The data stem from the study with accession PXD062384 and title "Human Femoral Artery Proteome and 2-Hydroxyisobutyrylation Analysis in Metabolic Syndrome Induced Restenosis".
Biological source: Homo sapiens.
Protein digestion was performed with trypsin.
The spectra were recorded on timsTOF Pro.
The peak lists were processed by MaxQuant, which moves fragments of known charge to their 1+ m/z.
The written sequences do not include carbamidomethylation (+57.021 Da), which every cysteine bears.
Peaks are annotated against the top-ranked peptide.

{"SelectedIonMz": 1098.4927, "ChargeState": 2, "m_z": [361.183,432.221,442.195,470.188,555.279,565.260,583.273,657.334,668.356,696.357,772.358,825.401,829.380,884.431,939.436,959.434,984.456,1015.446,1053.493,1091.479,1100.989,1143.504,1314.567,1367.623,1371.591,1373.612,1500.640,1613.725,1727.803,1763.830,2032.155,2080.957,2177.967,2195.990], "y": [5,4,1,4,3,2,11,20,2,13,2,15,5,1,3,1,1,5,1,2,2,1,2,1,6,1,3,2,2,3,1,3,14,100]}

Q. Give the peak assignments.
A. y3 +EGR (361.183), y4 +A (432.221), y6 +PQ (657.334), y7 +D (772.358), y8 +G (829.380), y10 +GE (1015.446), y11 +Q (1143.504), y13 +GN (1314.567), y14 +G (1371.591), y15 +E (1500.640), y16 +L (1613.725), y20 (2080.957), b4 (470.188), b5 +L (583.273), b6 +L (696.357), b7 +E (825.401), b9 +GG (939.436), b10 +N (1053.493), b5-18 (565.260), a4 (442.195), a5 (555.279), p (2195.990)

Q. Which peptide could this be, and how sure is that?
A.
- DPQELLEGGNQGEGDPQAEGR (very strong)

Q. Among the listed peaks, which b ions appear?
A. b4, b5, b6, b7, b9 and b10.

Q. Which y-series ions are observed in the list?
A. y3, y4, y6, y7, y8, y10, y11, y13, y14, y15, y16 and y20.